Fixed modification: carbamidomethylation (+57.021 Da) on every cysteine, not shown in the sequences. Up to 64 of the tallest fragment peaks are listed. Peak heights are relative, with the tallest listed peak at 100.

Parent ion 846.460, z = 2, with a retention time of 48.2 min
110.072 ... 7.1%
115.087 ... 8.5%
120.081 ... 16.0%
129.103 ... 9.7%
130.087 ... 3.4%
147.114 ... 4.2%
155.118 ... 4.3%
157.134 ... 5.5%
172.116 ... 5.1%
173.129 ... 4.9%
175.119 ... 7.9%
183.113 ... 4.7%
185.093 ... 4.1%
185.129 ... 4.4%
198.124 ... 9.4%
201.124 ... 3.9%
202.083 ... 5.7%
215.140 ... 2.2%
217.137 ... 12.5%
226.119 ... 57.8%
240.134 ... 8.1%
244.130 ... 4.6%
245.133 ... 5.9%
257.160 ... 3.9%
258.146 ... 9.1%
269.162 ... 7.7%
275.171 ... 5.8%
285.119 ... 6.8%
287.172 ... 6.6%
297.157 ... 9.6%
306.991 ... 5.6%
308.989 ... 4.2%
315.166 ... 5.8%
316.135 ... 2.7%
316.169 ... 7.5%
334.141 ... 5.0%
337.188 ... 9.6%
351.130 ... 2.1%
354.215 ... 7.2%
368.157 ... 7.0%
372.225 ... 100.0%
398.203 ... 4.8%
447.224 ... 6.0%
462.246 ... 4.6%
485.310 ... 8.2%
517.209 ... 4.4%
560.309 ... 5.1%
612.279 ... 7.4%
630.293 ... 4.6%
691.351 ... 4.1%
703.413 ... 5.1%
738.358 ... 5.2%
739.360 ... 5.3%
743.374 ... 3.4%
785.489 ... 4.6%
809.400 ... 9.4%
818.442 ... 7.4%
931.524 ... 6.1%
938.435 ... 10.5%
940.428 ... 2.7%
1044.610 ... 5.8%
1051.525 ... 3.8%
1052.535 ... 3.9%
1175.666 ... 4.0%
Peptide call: LSGGTTMIIDFAIPQK (99%)
Measured neutral mass: 1690.905 Da; Stretches of unproven order: L1-S2, T5-M7, F11-A12
Annotated peaks:
- imm. F, 120.081
- y1-H2O, 129.103
- y1-NH3, 130.087
- y1, 147.114
- int(AI-CO), 157.134
- a2, 173.129
- b2-H2O, 183.113
- int(AI), 185.129
- int(PQ-CO), 198.124
- b2, 201.124
- int(SGG), 202.083
- int(MI-CO), 217.137
- int(PQ), 226.119
- b3-H2O, 240.134
- int(MI), 245.133
- y2-H2O, 257.160
- b3, 258.146
- y2, 275.171
- a4, 287.172
- b4-H2O, 297.157
- b4, 315.166
- int(TTM-H2O), 316.135
- int(TTM), 334.141
- y3-H2O, 354.215
- y3, 372.225
- b5-H2O, 398.203
- int(TTMI), 447.224
- y4, 485.310
- b7-H2O, 630.293
- y6, 703.413
- b8-H2O, 743.374
- y7, 818.442
- y8, 931.524
- y9, 1044.610

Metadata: Sample species: Homo sapiens. The peptide ions were fragmented by HCD.